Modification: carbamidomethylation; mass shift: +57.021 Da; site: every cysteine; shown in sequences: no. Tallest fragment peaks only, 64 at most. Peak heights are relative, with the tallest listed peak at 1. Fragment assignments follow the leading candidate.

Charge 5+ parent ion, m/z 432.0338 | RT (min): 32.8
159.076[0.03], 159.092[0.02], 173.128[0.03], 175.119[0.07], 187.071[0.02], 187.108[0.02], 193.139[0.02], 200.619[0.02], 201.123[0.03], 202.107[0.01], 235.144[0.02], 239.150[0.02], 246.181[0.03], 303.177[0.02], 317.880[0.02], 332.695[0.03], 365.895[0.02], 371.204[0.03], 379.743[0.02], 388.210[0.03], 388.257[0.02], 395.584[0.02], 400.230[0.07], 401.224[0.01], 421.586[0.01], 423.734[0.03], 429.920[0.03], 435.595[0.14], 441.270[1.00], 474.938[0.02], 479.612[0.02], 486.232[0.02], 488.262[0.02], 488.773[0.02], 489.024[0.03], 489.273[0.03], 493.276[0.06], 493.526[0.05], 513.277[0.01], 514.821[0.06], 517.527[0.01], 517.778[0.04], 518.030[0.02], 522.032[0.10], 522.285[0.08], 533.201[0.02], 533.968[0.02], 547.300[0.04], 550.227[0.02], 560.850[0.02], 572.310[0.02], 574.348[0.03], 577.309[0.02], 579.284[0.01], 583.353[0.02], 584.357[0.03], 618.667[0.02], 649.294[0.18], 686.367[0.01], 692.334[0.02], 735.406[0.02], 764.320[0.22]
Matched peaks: 159.076 is a2; 175.119 is y1; 187.071 is b2; 200.619 is y3²⁺; 303.177 is y2; 371.204 is DVR internal; 395.584 is y9³⁺; 400.230 is y3; 441.270 is y10³⁺; 479.612 is y11³⁺; 486.232 is DVRD internal; 514.821 is y8²⁺; 533.968 is y12³⁺; 547.300 is y4; 550.227 is RDYD internal; 572.310 is y13³⁺; 584.357 is y9-NH3²⁺; 618.667 is b15³⁺; 686.367 is y5-NH3
Putative IDs:
1) ADVRDYDHRVLLRFPQR [99%]
Chemical formula: C95H150N32O26; Mass error: -3.4 ppm; Intensity explained: 49%; Cleavages seen: 11 of 16; Order taken from the database: A1-D2, V3-R4, V10-R13

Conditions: Organism: Homo sapiens. Conditions of this sample: strain: primary adipose-derived stem cells; medium: StemPro E8 serum- and albumin-free medium; time: 24 h preconditioning; method: nanoUPLC C18 reversed phase, Q Exactive Plus, positive mode, label-free. Proteolytic enzyme: trypsin. The data were collected using HCD fragmentation.